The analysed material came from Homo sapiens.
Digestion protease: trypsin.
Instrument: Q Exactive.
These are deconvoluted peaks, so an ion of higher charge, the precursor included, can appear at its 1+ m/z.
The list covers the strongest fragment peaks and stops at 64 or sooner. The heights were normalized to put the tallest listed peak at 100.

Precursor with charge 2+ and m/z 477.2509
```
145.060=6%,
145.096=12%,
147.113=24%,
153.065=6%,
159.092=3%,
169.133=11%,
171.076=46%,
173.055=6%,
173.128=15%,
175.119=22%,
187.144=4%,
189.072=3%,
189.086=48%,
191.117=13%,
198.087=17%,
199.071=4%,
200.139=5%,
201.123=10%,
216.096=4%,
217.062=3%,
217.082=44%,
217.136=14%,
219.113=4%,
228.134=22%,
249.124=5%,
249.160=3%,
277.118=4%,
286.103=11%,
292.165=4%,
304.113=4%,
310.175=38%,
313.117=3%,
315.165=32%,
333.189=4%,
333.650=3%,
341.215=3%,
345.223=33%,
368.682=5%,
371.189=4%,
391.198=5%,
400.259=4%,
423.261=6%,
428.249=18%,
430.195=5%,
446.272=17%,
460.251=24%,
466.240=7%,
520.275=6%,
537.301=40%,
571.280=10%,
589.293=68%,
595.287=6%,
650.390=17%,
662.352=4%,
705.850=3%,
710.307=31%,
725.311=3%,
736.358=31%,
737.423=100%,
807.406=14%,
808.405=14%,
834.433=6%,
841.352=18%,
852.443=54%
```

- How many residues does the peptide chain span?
  Peptide length = 8 residues.

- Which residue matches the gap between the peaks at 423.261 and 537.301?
  The residue matching the gap of 114.040 is asparagine (N), residue mass 114.043.

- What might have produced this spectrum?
  TDSINLYK (confidence 0.99)

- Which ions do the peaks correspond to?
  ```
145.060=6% [unassigned],
145.096=12% [unassigned],
147.113=24% [y1+],
153.065=6% [unassigned],
159.092=3% [unassigned],
169.133=11% [unassigned],
171.076=46% [unassigned],
173.055=6% [unassigned],
173.128=15% [unassigned],
175.119=22% [unassigned],
187.144=4% [unassigned],
189.072=3% [unassigned],
189.086=48% [a2+],
191.117=13% [unassigned],
198.087=17% [unassigned],
199.071=4% [b2-H2O+],
200.139=5% [unassigned],
201.123=10% [unassigned],
216.096=4% [unassigned],
217.062=3% [unassigned],
217.082=44% [b2+],
217.136=14% [unassigned],
219.113=4% [unassigned],
228.134=22% [unassigned],
249.124=5% [unassigned],
249.160=3% [unassigned],
277.118=4% [unassigned],
286.103=11% [b3-H2O+],
292.165=4% [y2-H2O+],
304.113=4% [b3+],
310.175=38% [y2+],
313.117=3% [unassigned],
315.165=32% [int. SIN],
333.189=4% [unassigned],
333.650=3% [unassigned],
341.215=3% [int. INL],
345.223=33% [unassigned],
368.682=5% [unassigned],
371.189=4% [unassigned],
391.198=5% [int. NLY],
400.259=4% [unassigned],
423.261=6% [y3+],
428.249=18% [int. SINL],
430.195=5% [int. DSIN],
446.272=17% [unassigned],
460.251=24% [unassigned],
466.240=7% [unassigned],
520.275=6% [y4-NH3+],
537.301=40% [y4+],
571.280=10% [unassigned],
589.293=68% [unassigned],
595.287=6% [unassigned],
650.390=17% [y5+],
662.352=4% [unassigned],
705.850=3% [unassigned],
710.307=31% [unassigned],
725.311=3% [unassigned],
736.358=31% [unassigned],
737.423=100% [y6+],
807.406=14% [unassigned],
808.405=14% [unassigned],
834.433=6% [y7-H2O+],
841.352=18% [unassigned],
852.443=54% [y7+]
```

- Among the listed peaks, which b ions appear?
  b2 and b3.

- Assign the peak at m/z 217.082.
  m/z 217.082 corresponds to b2+, i.e. the first 2 residues (TD), charge 1+.